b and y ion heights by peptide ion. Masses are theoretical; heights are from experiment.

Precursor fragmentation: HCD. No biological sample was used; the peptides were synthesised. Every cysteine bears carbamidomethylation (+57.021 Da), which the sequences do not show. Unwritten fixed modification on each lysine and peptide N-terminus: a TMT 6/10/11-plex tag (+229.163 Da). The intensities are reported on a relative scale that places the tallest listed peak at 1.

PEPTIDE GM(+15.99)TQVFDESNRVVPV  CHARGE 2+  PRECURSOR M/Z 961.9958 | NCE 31
x=215.139, int=0.75, id=y2
x=287.192, int=0.12, id=b1
x=663.333, int=0.12, id=b4
x=755.862, int=0.12, id=b11++
x=762.402, int=0.12, id=b5
x=770.452, int=0.25, id=y7
x=805.396, int=0.25, id=b12++
x=854.930, int=0.75, id=b13++
x=899.495, int=1.00, id=y8
x=909.470, int=0.12, id=b6
x=1014.521, int=0.12, id=y9
x=1024.497, int=0.25, id=b7
x=1161.590, int=0.25, id=y10
x=1388.717, int=0.12, id=y12

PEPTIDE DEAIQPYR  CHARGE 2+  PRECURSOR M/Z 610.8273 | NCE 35
x=175.119, int=0.75, id=y1
x=345.197, int=0.42, id=b1
x=435.235, int=0.28, id=y3
x=474.240, int=0.38, id=b2
x=545.277, int=1.00, id=b3
x=563.294, int=0.08, id=y4
x=658.361, int=0.83, id=b4
x=676.378, int=0.10, id=y5
x=747.415, int=0.26, id=y6
x=786.419, int=0.91, id=b5
x=876.457, int=0.47, id=y7
x=883.472, int=0.05, id=b6
x=1046.536, int=0.13, id=b7

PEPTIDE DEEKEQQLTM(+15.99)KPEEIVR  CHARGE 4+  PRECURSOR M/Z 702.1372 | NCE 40
x=175.119, int=1.00, id=y1
x=274.187, int=0.08, id=y2
x=345.197, int=0.33, id=b1
x=387.271, int=0.26, id=y3
x=474.240, int=0.18, id=b2
x=480.774, int=0.21, id=b4++
x=516.314, int=0.28, id=y4
x=545.295, int=0.41, id=b5++
x=550.337, int=0.13, id=y7++
x=603.282, int=0.23, id=b3
x=609.324, int=0.51, id=b6++
x=623.855, int=0.03, id=y8++
x=645.357, int=0.08, id=y5
x=673.354, int=0.90, id=b7++
x=688.713, int=0.05, id=b11+++
x=729.896, int=0.31, id=b8++
x=730.921, int=0.05, id=y10++
x=742.409, int=0.72, id=y6
x=780.419, int=0.21, id=b9++
x=807.093, int=0.08, id=b14+++
x=877.810, int=0.03, id=b16+++
x=923.501, int=0.08, id=y13++
x=960.540, int=0.03, id=b4
x=1089.583, int=0.05, id=b5
x=1217.641, int=0.08, id=b6
x=1345.700, int=0.03, id=b7

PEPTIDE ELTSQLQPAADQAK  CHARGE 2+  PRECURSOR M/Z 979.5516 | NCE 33
x=359.213, int=0.36, id=b1
x=376.276, int=0.32, id=y1
x=447.313, int=0.18, id=y2
x=465.266, int=0.01, id=y7++
x=472.297, int=0.28, id=b2
x=573.345, int=0.26, id=b3
x=575.371, int=0.55, id=y3
x=660.377, int=0.16, id=b4
x=690.398, int=0.15, id=y4
x=761.435, int=0.14, id=y5
x=788.435, int=0.39, id=b5
x=832.473, int=0.06, id=y6
x=901.519, int=0.38, id=b6
x=929.525, int=1.00, id=y7
x=1029.578, int=0.57, id=b7
x=1057.584, int=0.14, id=y8
x=1170.668, int=0.10, id=y9
x=1197.668, int=0.03, id=b9
x=1268.705, int=0.02, id=b10
x=1298.727, int=0.03, id=y10
x=1383.732, int=0.06, id=b11
x=1385.759, int=0.05, id=y11
x=1486.806, int=0.03, id=y12
x=1511.790, int=0.01, id=b12
x=1599.890, int=0.02, id=y13

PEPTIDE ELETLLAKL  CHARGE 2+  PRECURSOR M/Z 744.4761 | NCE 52
x=359.213, int=1.00, id=b1
x=444.310, int=0.16, id=y6++
x=472.297, int=0.34, id=b2
x=489.360, int=0.09, id=y2
x=560.397, int=0.09, id=y3
x=601.339, int=0.64, id=b3
x=673.481, int=0.04, id=y4
x=702.387, int=0.47, id=b4
x=815.471, int=0.13, id=b5
x=928.555, int=0.04, id=b6

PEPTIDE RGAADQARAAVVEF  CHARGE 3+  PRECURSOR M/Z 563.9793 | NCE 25
x=166.086, int=0.02, id=y1
x=350.701, int=0.02, id=b5++
x=563.818, int=0.01, id=b9++
x=564.303, int=1.00, id=y5
x=648.870, int=0.01, id=b11++
x=698.405, int=0.04, id=b12++
x=762.926, int=0.04, id=b13++

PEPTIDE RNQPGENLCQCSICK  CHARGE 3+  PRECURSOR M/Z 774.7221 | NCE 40
x=193.639, int=0.02, id=b1++
x=250.661, int=0.06, id=b2++
x=314.690, int=0.06, id=b3++
x=363.216, int=0.03, id=b4++
x=376.276, int=0.61, id=y1
x=386.271, int=0.10, id=b1
x=391.727, int=0.06, id=b5++
x=456.248, int=0.31, id=b6++
x=500.314, int=0.12, id=b2
x=513.270, int=0.77, id=b7++
x=536.306, int=1.00, id=y2
x=569.812, int=0.17, id=b8++
x=628.373, int=0.16, id=b3
x=649.390, int=0.29, id=y3
x=649.827, int=0.13, id=b9++
x=713.857, int=0.09, id=b10++
x=736.422, int=0.41, id=y4
x=782.447, int=0.04, id=b5
x=793.872, int=0.04, id=b11++
x=896.453, int=0.33, id=y5
x=911.490, int=0.16, id=b6
x=1024.512, int=0.16, id=y6
x=1025.533, int=0.27, id=b7
x=1138.617, int=0.07, id=b8
x=1184.542, int=0.13, id=y7
x=1298.647, int=0.06, id=b9

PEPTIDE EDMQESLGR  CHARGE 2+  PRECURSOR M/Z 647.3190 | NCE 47
x=175.119, int=0.74, id=y1
x=232.140, int=0.17, id=y2
x=359.213, int=0.23, id=b1
x=432.257, int=0.35, id=y4
x=474.240, int=1.00, id=b2
x=561.299, int=0.05, id=y5
x=605.280, int=0.39, id=b3
x=689.358, int=0.04, id=y6
x=733.339, int=0.31, id=b4
x=820.398, int=0.25, id=y7
x=862.381, int=0.17, id=b5
x=935.425, int=0.06, id=y8
x=949.413, int=0.07, id=b6

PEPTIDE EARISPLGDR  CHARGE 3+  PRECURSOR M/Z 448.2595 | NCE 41
x=175.119, int=1.00, id=y1
x=279.156, int=0.09, id=y5++
x=290.146, int=0.03, id=y2
x=293.679, int=0.26, id=b3++
x=347.167, int=0.19, id=y3
x=350.221, int=0.04, id=b4++
x=359.213, int=0.24, id=b1
x=393.737, int=0.20, id=b5++
x=430.250, int=0.18, id=b2
x=442.264, int=0.03, id=b6++
x=457.264, int=0.01, id=y8++
x=460.251, int=0.24, id=y4
x=492.783, int=0.17, id=y9++
x=498.806, int=0.04, id=b7++
x=527.316, int=0.07, id=b8++
x=557.304, int=0.44, id=y5
x=584.830, int=0.11, id=b9++
x=586.351, int=0.02, id=b3
x=644.336, int=0.25, id=y6
x=757.420, int=0.14, id=y7

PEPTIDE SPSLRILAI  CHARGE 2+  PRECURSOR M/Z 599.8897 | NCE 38
x=203.139, int=0.18, id=y2
x=317.202, int=0.82, id=b1
x=385.740, int=0.64, id=b5++
x=441.792, int=0.09, id=y8++
x=442.282, int=0.18, id=b6++
x=498.824, int=0.36, id=b7++
x=501.287, int=0.27, id=b3
x=534.342, int=0.27, id=b8++
x=614.371, int=0.18, id=b4
x=882.577, int=1.00, id=y8

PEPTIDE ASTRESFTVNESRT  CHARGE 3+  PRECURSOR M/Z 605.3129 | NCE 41
x=120.066, int=0.09, id=y1
x=276.167, int=0.07, id=y2
x=301.207, int=0.21, id=b1
x=323.198, int=0.30, id=b4++
x=363.199, int=1.00, id=y3
x=387.719, int=0.13, id=b5++
x=388.239, int=0.20, id=b2
x=431.235, int=0.13, id=b6++
x=489.287, int=0.23, id=b3
x=492.241, int=0.11, id=y4
x=504.769, int=0.14, id=b7++
x=555.293, int=0.53, id=b8++
x=604.827, int=0.34, id=b9++
x=606.284, int=0.45, id=y5
x=661.849, int=0.64, id=b10++
x=663.326, int=0.04, id=y11++
x=705.353, int=0.46, id=y6
x=713.850, int=0.02, id=y12++
x=726.370, int=0.43, id=b11++
x=769.886, int=0.18, id=b12++
x=806.400, int=0.33, id=y7
x=953.469, int=0.12, id=y8
x=1040.501, int=0.10, id=y9
x=1109.579, int=0.04, id=b8
x=1169.543, int=0.09, id=y10
x=1208.647, int=0.02, id=b9

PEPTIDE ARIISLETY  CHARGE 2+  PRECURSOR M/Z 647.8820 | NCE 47
x=182.081, int=1.00, id=y1
x=283.129, int=0.24, id=y2
x=301.207, int=0.28, id=b1
x=342.242, int=0.11, id=b4++
x=385.758, int=0.57, id=b5++
x=442.300, int=0.13, id=b6++
x=457.308, int=0.46, id=b2
x=506.821, int=0.17, id=b7++
x=570.393, int=0.22, id=b3
x=683.477, int=0.13, id=b4
x=770.509, int=0.48, id=b5
x=883.593, int=0.15, id=b6
x=1012.635, int=0.13, id=b7